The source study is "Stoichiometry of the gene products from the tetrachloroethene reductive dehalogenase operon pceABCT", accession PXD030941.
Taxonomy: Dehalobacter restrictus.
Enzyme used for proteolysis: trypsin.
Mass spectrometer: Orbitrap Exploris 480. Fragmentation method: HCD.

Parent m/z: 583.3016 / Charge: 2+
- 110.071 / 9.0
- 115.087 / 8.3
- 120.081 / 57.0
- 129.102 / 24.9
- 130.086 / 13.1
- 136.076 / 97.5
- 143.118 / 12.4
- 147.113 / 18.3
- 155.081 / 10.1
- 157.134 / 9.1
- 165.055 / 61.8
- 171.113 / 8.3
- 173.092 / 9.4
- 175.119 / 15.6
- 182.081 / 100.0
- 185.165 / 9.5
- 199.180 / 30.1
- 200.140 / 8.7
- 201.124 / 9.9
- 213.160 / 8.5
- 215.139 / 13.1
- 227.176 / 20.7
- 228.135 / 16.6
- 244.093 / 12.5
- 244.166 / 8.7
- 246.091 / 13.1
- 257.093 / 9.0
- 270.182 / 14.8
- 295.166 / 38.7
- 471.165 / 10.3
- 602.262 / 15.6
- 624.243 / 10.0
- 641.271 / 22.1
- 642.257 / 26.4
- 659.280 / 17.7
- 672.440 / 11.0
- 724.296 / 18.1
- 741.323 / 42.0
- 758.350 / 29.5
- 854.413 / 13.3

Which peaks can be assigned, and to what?
imm(Y) at 136.076; int(LG-CO) at 143.118; int(LG) at 171.113; y1 at 182.081; int(VL-CO) at 185.165; int(LL-CO) at 199.180; int(NL-CO) at 200.140; int(VL) at 213.160; int(LL) at 227.176; int(NL) at 228.135; b2 at 244.093; int(NM) at 246.091; int(LGV) at 270.182; y2 at 295.166; b4-H2O at 471.165; b5 at 602.262; b6-H2O at 641.271; b6-NH3 at 642.257; b6 at 659.280; b7-NH3 at 741.323; b7 at 758.350; b8-NH3 at 854.413

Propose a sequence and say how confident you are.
{"ENMNLGVLLY": "99%"}

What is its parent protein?
Elongation factor P (efp, A0A857DIC0), residues 107 to 116.

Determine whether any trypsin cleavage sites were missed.
No, none.

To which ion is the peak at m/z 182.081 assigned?
For m/z 182.081, the assignment is y1: the last residue (Y), charge 1+.

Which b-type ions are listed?
b2, b5, b6 and b7.